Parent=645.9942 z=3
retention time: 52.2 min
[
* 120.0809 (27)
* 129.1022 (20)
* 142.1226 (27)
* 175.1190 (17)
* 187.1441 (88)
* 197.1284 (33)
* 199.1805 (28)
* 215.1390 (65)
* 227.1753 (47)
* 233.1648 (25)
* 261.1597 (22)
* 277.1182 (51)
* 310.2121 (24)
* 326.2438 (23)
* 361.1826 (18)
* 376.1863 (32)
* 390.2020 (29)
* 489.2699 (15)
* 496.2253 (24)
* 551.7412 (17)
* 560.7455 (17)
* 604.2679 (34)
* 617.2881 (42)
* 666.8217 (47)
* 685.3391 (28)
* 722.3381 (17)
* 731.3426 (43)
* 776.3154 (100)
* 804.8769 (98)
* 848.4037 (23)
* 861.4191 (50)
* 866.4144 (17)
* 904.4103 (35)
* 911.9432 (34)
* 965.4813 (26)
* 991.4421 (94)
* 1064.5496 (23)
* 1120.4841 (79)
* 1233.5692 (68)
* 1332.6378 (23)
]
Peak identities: 175.1190 y1, 361.1826 y3, 604.2679 y5, 776.3154 y7, 904.4103 y8, 991.4421 y9, 496.2253 y9^2, 1120.4841 y10, 560.7455 y10^2, 1233.5692 y11, 617.2881 y11^2, 1332.6378 y12, 666.8217 y12^2, 731.3426 y13^2, 804.8769 y14^2, 861.4191 y15^2, 911.9432 y16^2, 215.1390 b2, 551.7412 y10-18^2, 722.3381 y13-18^2, 197.1284 b2-18, 310.2121 b3-18, 187.1441 a2, 233.1648 internal IF-28, 261.1597 internal IF, 277.1182 internal FE, 376.1863 internal FEV, 390.2020 internal IFE, 489.2699 internal IFEV, 120.0809 imm F
Possible sequences:
* ITIFEVLESKGDNEGER: 99%
Modifications: none
Chemical formula: C83H134N22O31
Calculated mass: 1934.9585 Da
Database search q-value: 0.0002
From protein: Bone morphogenetic protein 10 (BMP10, O95393)
Residues: 165-181
Organism: Homo sapiens
Stretches of unproven order: G11-D12, N13-E14, G15-E16

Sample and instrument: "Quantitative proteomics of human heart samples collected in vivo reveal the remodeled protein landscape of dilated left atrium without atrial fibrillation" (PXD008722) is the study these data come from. Sample: Homo sapiens. Conditions of this sample: material: right atrium biopsy; clinical group: mitral valve regurgitation; fraction: 7. The peptides result from digestion with trypsin. The instrument in this experiment was Q Exactive; ions were fragmented by HCD.